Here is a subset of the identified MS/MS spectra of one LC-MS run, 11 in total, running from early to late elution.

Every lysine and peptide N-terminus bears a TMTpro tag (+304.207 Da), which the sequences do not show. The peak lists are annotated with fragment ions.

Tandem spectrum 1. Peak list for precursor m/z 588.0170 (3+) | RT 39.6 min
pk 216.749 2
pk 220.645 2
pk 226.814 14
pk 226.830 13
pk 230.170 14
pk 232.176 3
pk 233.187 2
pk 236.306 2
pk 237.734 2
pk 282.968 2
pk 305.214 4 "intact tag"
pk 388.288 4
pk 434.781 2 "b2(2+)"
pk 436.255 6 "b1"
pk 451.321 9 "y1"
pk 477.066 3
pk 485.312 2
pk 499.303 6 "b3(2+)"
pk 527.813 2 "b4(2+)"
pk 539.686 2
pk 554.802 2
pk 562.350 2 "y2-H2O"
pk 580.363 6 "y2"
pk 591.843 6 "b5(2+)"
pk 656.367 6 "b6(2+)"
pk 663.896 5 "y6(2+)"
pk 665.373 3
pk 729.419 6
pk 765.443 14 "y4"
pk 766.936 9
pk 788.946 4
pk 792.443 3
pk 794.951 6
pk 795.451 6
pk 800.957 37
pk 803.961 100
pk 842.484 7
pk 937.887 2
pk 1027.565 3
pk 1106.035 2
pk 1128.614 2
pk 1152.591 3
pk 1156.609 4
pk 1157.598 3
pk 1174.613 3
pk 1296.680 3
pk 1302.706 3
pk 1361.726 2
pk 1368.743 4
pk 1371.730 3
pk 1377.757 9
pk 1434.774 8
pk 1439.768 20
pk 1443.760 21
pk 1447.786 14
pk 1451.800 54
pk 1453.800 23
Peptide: MKEGQEK
Confidence in the match: highly likely, 90%
Not ruled out: none
Elemental formula: C58[13C]21H135N13[15N]6O22S | Calculated monoisotopic mass: 1761.0276 Da | Precursor error: +0.9 ppm

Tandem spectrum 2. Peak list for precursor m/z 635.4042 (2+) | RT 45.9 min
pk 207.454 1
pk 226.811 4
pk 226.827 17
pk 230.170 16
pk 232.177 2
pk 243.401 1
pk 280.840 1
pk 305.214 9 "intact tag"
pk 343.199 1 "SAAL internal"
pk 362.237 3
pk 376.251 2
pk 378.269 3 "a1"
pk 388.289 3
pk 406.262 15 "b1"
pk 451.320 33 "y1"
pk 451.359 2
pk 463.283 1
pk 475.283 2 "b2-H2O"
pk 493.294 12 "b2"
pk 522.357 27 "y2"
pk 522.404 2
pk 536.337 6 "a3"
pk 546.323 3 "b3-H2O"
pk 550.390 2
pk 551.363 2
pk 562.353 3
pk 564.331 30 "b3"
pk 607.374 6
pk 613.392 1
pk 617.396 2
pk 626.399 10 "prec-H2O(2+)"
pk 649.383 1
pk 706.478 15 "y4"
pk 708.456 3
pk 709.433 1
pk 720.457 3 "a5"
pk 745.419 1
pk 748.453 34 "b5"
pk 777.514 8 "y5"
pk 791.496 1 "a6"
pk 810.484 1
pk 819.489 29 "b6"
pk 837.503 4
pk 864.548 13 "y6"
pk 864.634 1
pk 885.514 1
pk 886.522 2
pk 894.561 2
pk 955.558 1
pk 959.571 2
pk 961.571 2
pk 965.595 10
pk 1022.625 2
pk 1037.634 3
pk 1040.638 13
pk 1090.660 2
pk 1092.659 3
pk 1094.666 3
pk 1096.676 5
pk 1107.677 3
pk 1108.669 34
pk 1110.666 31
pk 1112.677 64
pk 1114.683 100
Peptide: TSAALAK
Confidence in the match: highly likely, 95%
Not ruled out: none
Elemental formula: C44[13C]14H102N10[15N]4O16 | Calculated monoisotopic mass: 1268.7949 Da | Precursor error: -0.9 ppm

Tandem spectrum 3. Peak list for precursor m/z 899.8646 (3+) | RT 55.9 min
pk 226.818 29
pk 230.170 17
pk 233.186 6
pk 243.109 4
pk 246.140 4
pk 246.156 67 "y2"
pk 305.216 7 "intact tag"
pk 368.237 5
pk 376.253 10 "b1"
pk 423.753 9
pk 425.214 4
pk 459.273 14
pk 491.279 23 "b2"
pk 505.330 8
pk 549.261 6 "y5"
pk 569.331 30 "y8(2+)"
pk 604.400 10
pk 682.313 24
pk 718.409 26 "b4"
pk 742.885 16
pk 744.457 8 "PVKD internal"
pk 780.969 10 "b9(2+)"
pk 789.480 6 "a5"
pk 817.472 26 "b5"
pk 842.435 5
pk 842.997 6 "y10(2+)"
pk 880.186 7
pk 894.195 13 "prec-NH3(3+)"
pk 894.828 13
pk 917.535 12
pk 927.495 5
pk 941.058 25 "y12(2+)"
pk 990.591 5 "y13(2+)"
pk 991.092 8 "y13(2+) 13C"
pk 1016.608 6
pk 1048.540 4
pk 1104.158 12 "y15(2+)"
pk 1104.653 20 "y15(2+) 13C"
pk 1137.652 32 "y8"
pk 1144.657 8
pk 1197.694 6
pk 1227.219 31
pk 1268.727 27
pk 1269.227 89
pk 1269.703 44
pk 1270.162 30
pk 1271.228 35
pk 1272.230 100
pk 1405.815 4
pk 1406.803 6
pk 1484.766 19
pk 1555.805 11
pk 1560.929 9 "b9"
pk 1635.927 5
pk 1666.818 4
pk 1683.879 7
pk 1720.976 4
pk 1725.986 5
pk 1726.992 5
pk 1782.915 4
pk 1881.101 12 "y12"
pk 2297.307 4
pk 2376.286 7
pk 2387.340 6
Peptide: ADLNVPVKDGKVTSDAR
Confidence in the match: almost certain, 99%
Not ruled out: none
Elemental formula: C99[13C]21H204N26[15N]6O36 | Calculated monoisotopic mass: 2696.5643 Da | Precursor error: +2.9 ppm
Likely also present: SLVNQAVQAPSKADQESYR (3+, m/z 900.49): 425.21 -> y3, 505.33 -> b2, 604.40 -> b3, 682.31 -> y5, 917.54 -> b6, 1016.61 -> b7, 1484.77 -> y10, 1555.81 -> y11

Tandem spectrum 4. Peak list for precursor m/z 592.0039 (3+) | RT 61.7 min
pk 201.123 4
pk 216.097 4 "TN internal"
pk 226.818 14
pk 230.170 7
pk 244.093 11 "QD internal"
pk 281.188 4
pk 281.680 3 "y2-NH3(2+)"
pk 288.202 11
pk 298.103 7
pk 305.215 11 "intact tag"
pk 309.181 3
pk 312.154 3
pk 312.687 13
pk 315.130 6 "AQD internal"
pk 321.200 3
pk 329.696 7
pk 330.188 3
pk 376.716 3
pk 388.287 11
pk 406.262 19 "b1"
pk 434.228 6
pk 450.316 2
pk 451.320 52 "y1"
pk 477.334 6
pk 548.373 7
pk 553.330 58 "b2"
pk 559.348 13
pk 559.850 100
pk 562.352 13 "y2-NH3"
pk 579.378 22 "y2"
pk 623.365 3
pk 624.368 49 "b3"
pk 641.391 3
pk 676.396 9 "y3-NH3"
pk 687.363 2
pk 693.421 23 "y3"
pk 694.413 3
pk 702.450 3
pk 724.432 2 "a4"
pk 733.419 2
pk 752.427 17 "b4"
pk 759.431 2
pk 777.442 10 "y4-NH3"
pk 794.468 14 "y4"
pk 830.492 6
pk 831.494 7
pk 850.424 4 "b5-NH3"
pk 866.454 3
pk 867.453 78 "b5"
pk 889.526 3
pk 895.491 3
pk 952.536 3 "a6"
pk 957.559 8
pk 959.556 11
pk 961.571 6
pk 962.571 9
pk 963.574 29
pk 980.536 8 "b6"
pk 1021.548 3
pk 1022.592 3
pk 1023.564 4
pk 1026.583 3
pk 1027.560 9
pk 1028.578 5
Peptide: TFAQDLTNQK
Confidence in the match: almost certain, 99%
Not ruled out: none
Elemental formula: C66[13C]14H130N16[15N]4O24 | Calculated monoisotopic mass: 1772.9918 Da | Precursor error: -1.1 ppm

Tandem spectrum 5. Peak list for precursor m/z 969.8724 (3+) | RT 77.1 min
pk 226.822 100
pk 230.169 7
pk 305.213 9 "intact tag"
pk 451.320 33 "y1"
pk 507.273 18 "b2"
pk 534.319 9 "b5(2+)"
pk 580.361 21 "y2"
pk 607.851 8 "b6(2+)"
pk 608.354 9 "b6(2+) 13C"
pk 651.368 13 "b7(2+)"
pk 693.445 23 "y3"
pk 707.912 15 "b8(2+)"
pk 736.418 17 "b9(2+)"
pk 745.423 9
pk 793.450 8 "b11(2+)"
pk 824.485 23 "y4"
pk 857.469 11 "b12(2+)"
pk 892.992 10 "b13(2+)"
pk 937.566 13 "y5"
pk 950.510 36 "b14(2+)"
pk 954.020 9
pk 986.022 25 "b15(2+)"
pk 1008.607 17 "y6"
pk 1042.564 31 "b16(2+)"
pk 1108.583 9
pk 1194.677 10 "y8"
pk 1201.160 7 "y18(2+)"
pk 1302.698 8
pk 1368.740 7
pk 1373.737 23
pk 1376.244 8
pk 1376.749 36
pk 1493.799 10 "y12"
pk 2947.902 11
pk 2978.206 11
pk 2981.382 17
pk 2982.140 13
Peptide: SDGKAFSIGGGQADALMLEK
Confidence in the match: almost certain, 99%
Not ruled out: none
Elemental formula: C109[13C]21H214N26[15N]6O39S | Calculated monoisotopic mass: 2906.5993 Da | Precursor error: -1.4 ppm

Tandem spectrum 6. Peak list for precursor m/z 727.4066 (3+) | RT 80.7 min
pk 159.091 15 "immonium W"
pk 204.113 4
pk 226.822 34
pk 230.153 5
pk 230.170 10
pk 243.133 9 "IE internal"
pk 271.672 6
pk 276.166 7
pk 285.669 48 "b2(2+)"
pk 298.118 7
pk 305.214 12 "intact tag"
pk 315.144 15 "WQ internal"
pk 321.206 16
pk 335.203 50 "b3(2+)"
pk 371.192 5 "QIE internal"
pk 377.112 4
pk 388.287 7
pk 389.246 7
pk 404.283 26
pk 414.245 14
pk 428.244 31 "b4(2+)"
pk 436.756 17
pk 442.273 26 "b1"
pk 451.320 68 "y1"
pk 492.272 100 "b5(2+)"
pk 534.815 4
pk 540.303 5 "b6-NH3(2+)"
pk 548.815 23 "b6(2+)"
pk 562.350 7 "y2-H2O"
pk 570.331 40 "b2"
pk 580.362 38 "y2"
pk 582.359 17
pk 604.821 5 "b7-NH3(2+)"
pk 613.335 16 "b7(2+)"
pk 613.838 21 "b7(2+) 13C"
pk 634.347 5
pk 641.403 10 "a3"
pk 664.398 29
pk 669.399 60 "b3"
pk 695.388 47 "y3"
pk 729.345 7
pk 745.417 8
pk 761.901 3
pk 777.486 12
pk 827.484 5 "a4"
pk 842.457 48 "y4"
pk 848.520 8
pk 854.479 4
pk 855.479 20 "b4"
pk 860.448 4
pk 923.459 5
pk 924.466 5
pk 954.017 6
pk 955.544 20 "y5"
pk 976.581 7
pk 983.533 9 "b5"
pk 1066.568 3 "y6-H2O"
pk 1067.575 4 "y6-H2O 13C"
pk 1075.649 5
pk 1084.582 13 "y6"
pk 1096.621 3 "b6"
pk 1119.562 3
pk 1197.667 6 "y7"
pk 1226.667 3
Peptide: HQVWQIEIFDEK
Confidence in the match: almost certain, 99%
Not ruled out: none
Elemental formula: C89[13C]14H156N20[15N]4O27 | Calculated monoisotopic mass: 2179.1923 Da | Precursor error: +2.6 ppm
Likely also present: VPYIAQVM(ox)NDAPAVASTDYMK (4+, m/z 727.88): 582.36 -> y2, 664.40 -> b3, 777.49 -> b4, 848.52 -> b5, 860.45 -> y4, 976.58 -> b6, 1075.65 -> b7, 1119.56 -> y7

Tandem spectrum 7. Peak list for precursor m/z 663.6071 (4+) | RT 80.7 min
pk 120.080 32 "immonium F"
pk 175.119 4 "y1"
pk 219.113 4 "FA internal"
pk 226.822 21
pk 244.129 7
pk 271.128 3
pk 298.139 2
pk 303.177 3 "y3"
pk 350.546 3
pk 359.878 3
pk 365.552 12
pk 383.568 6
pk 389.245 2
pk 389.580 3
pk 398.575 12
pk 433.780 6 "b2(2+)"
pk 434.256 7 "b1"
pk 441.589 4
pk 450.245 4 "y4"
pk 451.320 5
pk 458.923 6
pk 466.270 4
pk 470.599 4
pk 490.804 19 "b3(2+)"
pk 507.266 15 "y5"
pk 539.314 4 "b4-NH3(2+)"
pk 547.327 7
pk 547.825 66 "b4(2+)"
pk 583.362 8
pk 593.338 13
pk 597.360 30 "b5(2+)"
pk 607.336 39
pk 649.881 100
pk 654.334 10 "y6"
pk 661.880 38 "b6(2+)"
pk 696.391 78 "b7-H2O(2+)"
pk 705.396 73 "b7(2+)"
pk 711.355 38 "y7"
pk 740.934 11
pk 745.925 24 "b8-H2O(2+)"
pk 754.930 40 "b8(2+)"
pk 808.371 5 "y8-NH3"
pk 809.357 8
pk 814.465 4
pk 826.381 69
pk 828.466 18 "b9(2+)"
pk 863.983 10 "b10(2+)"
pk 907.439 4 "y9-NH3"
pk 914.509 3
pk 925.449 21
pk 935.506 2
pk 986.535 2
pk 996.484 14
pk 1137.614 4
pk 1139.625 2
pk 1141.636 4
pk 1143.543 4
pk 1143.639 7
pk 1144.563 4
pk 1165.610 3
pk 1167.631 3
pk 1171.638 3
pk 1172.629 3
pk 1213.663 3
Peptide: EKNNVESVFAVNGFGFAGR picked at isotope +1
Confidence in the match: highly likely, 90%
Not ruled out: none
Elemental formula: C107[13C]14H186N28[15N]4O34 | Calculated monoisotopic mass: 2649.4160 Da

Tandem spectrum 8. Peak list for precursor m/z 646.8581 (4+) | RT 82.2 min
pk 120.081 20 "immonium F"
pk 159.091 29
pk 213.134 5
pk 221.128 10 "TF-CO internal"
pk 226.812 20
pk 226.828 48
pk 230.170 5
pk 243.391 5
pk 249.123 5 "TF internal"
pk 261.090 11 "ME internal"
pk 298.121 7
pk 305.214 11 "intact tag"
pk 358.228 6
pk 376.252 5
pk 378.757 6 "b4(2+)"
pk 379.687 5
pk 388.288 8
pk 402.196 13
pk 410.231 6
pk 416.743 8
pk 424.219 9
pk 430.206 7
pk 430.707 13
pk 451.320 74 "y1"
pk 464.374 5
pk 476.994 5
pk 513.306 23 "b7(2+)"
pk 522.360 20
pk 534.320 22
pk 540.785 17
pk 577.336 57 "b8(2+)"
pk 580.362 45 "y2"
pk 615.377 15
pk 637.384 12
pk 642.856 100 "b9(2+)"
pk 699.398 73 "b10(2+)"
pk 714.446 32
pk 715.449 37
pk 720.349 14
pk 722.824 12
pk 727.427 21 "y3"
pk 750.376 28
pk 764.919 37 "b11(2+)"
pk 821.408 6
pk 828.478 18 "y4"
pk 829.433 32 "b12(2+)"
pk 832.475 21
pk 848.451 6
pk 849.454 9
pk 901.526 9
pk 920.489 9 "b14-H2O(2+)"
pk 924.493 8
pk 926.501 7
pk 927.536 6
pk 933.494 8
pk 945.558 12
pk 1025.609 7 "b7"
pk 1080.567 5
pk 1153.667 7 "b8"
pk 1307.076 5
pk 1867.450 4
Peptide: RPVVPGDQMIMEVTFEK
Confidence in the match: almost certain, 99%
Not ruled out: none
Elemental formula: C103[13C]14H192N24[15N]4O32S2 | Calculated monoisotopic mass: 2583.4050 Da | Precursor error: -0.7 ppm

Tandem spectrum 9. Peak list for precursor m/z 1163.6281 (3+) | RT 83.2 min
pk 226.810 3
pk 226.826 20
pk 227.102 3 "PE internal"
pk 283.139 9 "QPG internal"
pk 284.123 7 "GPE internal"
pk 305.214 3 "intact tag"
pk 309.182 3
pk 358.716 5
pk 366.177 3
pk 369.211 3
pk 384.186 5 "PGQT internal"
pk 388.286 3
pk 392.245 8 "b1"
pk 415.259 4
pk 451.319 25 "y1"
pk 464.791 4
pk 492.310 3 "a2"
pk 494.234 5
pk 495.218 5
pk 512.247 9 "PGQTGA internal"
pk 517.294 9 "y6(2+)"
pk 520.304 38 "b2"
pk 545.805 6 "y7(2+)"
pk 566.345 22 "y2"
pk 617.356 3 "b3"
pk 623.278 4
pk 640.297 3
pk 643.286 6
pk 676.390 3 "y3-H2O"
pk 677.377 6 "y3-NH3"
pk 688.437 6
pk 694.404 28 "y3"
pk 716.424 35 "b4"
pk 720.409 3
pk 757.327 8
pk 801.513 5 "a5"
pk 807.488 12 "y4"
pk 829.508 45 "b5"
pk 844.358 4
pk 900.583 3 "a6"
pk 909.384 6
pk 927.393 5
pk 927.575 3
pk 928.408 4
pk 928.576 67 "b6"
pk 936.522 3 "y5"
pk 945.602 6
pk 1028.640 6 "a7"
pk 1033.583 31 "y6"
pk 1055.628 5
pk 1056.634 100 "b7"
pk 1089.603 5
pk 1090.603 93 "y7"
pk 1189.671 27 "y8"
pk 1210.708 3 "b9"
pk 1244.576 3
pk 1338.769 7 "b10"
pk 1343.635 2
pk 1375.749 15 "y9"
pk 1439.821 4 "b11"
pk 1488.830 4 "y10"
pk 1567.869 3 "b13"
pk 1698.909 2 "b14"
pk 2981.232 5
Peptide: SQPVLVQPGQTGAMNSTLWVGPEIQDK
Confidence in the match: almost certain, 99%
Not ruled out: none
Elemental formula: C142[13C]14H252N36[15N]4O47S | Calculated monoisotopic mass: 3487.8630 Da | Precursor error: -0.2 ppm

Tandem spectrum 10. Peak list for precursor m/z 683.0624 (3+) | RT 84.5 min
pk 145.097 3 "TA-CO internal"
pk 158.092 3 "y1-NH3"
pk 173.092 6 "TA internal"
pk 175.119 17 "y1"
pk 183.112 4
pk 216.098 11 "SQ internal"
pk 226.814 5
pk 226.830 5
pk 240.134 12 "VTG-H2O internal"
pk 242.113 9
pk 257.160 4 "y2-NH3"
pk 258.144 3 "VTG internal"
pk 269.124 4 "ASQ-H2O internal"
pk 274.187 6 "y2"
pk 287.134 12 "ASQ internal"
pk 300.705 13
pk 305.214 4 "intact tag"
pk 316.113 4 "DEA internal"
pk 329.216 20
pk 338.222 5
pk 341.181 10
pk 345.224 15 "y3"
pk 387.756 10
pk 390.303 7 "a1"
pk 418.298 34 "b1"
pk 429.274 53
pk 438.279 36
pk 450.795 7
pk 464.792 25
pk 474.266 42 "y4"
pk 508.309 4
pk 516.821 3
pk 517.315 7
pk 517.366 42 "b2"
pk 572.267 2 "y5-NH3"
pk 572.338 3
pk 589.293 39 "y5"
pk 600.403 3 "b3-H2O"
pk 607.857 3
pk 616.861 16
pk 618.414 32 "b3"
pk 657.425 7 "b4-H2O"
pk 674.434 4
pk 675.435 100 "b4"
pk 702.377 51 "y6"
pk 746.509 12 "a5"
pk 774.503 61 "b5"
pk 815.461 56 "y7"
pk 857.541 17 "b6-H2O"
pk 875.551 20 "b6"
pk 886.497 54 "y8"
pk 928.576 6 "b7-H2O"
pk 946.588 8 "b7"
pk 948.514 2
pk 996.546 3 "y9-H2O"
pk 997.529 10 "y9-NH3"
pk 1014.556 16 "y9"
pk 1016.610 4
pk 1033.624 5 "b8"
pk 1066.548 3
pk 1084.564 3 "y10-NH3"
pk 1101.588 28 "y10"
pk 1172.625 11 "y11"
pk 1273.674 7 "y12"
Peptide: IVTGVTASQALLDEAVR
Confidence in the match: almost certain, 99%
Not ruled out: none
Elemental formula: C83[13C]7H156N22[15N]2O29 | Calculated monoisotopic mass: 2046.1646 Da | Precursor error: +0.4 ppm

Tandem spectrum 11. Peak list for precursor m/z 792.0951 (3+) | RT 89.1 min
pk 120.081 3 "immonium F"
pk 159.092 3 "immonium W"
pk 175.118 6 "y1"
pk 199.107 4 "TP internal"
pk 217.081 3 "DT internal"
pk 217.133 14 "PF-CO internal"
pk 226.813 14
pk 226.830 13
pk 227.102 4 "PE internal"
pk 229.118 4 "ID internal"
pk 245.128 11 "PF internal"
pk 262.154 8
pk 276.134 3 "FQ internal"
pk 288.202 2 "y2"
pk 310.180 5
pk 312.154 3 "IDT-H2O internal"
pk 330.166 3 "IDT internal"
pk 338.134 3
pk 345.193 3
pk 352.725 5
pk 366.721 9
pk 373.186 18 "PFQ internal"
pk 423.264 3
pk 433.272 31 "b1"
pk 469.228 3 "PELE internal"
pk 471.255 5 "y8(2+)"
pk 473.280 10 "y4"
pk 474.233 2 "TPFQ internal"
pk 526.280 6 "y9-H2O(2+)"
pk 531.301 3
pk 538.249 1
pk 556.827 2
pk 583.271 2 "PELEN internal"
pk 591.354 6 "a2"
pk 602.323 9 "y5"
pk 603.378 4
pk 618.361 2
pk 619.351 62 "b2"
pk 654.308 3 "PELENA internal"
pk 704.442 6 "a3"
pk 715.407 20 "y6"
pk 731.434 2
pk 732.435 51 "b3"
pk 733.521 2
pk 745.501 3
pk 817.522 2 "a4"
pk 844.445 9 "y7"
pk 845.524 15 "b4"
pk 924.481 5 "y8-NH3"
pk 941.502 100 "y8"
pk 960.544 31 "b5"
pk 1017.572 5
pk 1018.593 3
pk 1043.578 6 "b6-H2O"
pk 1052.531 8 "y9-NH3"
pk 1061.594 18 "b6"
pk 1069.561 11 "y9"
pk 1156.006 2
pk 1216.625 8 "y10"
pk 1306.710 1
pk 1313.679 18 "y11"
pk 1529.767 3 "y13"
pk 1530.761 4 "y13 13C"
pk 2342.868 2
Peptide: QWIIDTPFQPELENAIR
Confidence in the match: almost certain, 99%
Not ruled out: none
Elemental formula: C103[13C]7H169N25[15N]2O31 | Calculated monoisotopic mass: 2373.2653 Da | Precursor error: -0.8 ppm

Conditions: Proteins were cut into peptides with trypsin. Source instrument: Orbitrap Fusion Lumos.